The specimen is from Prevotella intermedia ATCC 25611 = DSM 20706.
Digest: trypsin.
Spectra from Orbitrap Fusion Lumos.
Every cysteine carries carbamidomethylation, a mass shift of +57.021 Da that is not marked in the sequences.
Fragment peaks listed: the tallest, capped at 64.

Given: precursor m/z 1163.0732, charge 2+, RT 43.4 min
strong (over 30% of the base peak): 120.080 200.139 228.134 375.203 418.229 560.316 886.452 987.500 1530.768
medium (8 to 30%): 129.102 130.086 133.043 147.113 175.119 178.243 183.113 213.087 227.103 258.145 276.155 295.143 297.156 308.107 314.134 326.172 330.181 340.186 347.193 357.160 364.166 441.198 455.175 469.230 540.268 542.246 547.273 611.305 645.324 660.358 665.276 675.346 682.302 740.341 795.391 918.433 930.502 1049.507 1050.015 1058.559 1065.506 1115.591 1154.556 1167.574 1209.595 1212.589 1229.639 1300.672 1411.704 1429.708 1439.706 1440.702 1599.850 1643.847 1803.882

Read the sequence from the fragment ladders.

The precursor ion (m/z 1163.0732, charge 2+) has a neutral mass of 2324.132 Da.

y ladder (C-terminus first), start = water + proton (19.018):
y1 147.113: +128.095 = K
y2 276.155: +129.042 = E
y3 347.193: +71.038 = A
y4 418.229: +71.036 = A
y5 547.273: +129.044 = E
y6 660.358: +113.085 = L/I
y8 886.452: +226.094 = possibly E + P (order not shown)
y9 987.500: +101.048 = T
y10 1115.591: +128.091 = K
y11 1229.639: +114.048 = N
y12 1300.672: +71.033 = A
y13 1429.708: +129.036 = E
y14 1530.768: +101.060 = T
y15 1643.847: +113.079 = L/I
y16 1803.882: +160.035 = C(+57.02)
MH+ minus the last y ion: 521.26 = a stretch of undetermined residues

Series: b; read from: N-terminus; start: a proton (1.007):
b2 228.134: +227.127 = possibly A + R, or L/I + N, or Q + V (order not shown)
b3 375.203: +147.069 = F
b5 682.302: +307.099 = possibly C(+57.02) + F (order not shown)
b6 795.391: +113.089 = L/I
b(n) 1439.706: +644.315 = a stretch of undetermined residues

The complement of y 1803.882 lies 147.06 from b 375.203: F

What the steps support is (227.127 Da)FFCLTEANKT(226.094 Da)LEAAEK; they leave the rest open. Mass does not tell L from I, so L stands for either.

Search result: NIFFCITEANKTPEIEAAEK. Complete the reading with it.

The gap of 227.127 is NI, calculated 227.127.
The gap of 226.094 is PE, calculated 226.095.
The whole peptide comes to 2324.136 Da, against 2324.132 measured.

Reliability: 99%
Ion assignments:
m/z 886.452: y8
m/z 228.134: b2
m/z 200.139: a2
m/z 375.203: b3
m/z 987.500: y9
m/z 1530.768: y14
m/z 120.080: imm(F)
m/z 418.229: y4
m/z 547.273: y5
m/z 1300.672: y12
m/z 455.175: FFC internal
m/z 258.145: y2-H2O
m/z 660.358: y6
m/z 1229.639: y11
m/z 129.102: y1-H2O
m/z 276.155: y2
m/z 540.268: PEIEA internal
m/z 682.302: b5
m/z 347.193: y3
m/z 147.113: y1
m/z 469.230: PEIE internal
m/z 227.103: PE internal
m/z 1643.847: y15
m/z 1115.591: y10
m/z 1050.015: y18++ isotope
m/z 1440.702: b12 isotope
m/z 1439.706: b12
m/z 308.107: FC internal
m/z 295.143: FF internal
m/z 1429.708: y13
m/z 611.305: PEIEAA internal
m/z 1803.882: y16
m/z 795.391: b6
m/z 1154.556: p-NH3++
m/z 1411.704: y13-H2O
m/z 133.043: imm(C(cam))
m/z 340.186: PEI internal
m/z 1049.507: y18++
m/z 130.086: y1-NH3
m/z 665.276: b5-NH3